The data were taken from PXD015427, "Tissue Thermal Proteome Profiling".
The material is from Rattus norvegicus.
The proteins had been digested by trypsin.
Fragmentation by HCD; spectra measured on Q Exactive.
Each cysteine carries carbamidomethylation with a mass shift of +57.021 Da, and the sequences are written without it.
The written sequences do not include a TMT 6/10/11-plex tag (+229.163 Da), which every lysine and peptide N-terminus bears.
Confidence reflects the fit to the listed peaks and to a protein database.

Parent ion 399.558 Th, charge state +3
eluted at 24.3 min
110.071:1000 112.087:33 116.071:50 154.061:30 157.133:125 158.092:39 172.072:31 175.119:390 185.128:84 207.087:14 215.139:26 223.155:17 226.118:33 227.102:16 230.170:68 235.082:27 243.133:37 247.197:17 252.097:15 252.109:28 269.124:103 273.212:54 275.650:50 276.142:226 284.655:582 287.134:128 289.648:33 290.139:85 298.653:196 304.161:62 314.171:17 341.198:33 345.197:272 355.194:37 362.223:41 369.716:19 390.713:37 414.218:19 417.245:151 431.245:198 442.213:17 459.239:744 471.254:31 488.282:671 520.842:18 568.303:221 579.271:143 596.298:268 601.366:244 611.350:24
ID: DNHLAIER
Estimated confidence: firm, 99%
Modified residues: only the fixed ones
Calculated mass: 1195.6512 Da
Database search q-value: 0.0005
Source protein: Band 4.1-like protein 1 (Epb41l1, Q9WTP0)
Position in protein: 596-603
Residues the ladder does not order: none
Peaks accounted for:
imm(H): 110.071
b2: 459.239
y4: 488.282
y1: 175.119
b1: 345.197
b3: 596.298
y5: 601.366
a3: 568.303
a2: 431.245
b3 2+: 298.653
y3: 417.245
b3-NH3: 579.271
y2-NH3: 287.134
LA-CO internal: 157.133
b3-NH3 2+: 290.139
LA internal: 185.128
intact tag: 230.170
y2: 304.161
y1-NH3: 158.092
IE internal: 243.133
b5 2+: 390.713
b4 2+: 355.194
b3-H2O 2+: 289.648
imm(R-NH3): 112.087
y4-NH3: 471.254
NH internal: 252.109
IE-CO internal: 215.139
y6 2+: 369.716
b2-NH3: 442.213
AIE internal: 314.171